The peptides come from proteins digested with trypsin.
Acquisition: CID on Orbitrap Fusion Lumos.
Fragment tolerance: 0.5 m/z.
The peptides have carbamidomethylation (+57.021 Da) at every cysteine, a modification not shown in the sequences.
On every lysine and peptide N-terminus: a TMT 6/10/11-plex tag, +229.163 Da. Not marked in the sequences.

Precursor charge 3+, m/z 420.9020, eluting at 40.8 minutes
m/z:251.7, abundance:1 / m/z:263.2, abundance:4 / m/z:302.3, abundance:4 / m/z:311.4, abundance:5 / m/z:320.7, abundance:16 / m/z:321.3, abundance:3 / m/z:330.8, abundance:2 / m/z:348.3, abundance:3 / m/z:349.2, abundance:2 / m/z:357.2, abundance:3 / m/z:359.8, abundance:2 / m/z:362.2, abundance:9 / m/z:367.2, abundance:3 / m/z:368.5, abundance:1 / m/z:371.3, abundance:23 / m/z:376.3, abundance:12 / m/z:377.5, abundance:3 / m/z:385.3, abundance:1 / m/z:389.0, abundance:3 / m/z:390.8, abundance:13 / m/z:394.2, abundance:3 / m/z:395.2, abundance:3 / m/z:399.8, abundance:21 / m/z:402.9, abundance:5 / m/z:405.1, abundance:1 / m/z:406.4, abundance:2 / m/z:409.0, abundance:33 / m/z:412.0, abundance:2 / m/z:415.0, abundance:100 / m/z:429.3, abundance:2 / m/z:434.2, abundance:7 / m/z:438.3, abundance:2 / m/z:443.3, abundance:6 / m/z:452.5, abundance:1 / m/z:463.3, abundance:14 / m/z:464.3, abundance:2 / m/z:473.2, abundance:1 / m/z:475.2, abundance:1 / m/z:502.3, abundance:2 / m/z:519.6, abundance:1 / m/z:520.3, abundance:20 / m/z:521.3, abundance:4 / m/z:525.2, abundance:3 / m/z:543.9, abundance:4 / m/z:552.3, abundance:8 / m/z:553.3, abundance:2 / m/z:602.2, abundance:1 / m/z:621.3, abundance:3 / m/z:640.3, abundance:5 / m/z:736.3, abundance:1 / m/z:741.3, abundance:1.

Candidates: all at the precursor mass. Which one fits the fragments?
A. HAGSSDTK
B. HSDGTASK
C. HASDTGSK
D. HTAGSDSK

Answer: C

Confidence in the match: high
Matched peaks:
376.3: y1
463.3: y2
520.3: y3
621.3: y4
367.2: b1
438.3: b2
525.2: b3
263.2: b3^2+
640.3: b4
320.7: b4^2+
741.3: b5
371.3: b5^2+
399.8: b6^2+
443.3: b7^2+
362.2: b5-18^2+
390.8: b6-18^2+
415.0: precursor-18^3+
377.5: y1 isotope
464.3: y2 isotope
521.3: y3 isotope